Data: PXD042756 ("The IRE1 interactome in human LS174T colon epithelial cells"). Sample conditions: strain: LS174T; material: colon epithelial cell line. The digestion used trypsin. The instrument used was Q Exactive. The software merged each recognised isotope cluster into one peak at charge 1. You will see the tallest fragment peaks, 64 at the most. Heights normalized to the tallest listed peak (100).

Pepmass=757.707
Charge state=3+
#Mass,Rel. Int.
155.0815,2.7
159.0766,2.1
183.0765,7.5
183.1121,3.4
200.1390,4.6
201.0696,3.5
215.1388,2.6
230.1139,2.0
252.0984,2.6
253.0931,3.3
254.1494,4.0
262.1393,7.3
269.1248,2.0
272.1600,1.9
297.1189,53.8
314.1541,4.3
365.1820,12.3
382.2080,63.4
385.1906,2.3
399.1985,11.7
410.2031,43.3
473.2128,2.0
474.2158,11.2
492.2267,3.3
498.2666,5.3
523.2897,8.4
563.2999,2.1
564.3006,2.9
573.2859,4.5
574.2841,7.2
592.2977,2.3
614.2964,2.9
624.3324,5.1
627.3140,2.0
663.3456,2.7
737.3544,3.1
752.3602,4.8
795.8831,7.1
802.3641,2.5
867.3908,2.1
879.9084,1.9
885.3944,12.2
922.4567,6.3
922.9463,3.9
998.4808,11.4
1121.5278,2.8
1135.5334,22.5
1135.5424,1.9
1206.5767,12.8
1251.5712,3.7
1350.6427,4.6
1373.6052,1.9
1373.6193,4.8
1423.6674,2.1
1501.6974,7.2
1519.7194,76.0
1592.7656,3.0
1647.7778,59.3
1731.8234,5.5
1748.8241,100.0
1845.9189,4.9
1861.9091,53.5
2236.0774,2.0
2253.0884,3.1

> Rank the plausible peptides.
[Gln->pyro-Glu]-QANILTGAPCLAHLEEEVHDK
Conf.: 99%

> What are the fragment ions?
262.1393 -> y_2, 399.1985 -> y_3, 498.2666 -> y_4, 627.3140 -> y_5, 314.1541 -> y_5 2+, 885.3944 -> y_7, 998.4808 -> y_8, 1135.5334 -> y_9, 1206.5767 -> y_10, 1519.7194 -> y_13, 795.8831 -> y_14 2+, 1647.7778 -> y_15, 1748.8241 -> y_16, 1861.9091 -> y_17, 183.0765 -> b_2, 297.1189 -> b_3, 410.2031 -> b_4, 523.2897 -> b_5, 624.3324 -> b_6, 867.3908 -> y_7-H2O, 1501.6974 -> y_13-H2O, 922.4567 -> y_17-H2O 2+, 922.9463 -> y_17-NH3 2+, 663.3456 -> b_7-H2O, 155.0815 -> a_2, 269.1248 -> a_3, 382.2080 -> a_4, 159.0766 -> int(TG), 201.0696 -> int(PC), 215.1388 -> int(LT), 230.1139 -> int(TGA), 253.0931 -> int(HD), 254.1494 -> int(LTG-H2O), 272.1600 -> int(LTG), 385.1906 -> int(APCL)

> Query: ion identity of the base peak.
That peak, m/z 1748.8241, is y_16: the last 16 residues (TGAPCLAHLEEEVHDK), charge 1+.

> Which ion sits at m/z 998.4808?
m/z 998.4808, ion y_8, the last 8 residues (LEEEVHDK), charge 1+.

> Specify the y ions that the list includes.
y2, y3, y4, y5, y7, y8, y9, y10, y13, y14, y15, y16 and y17.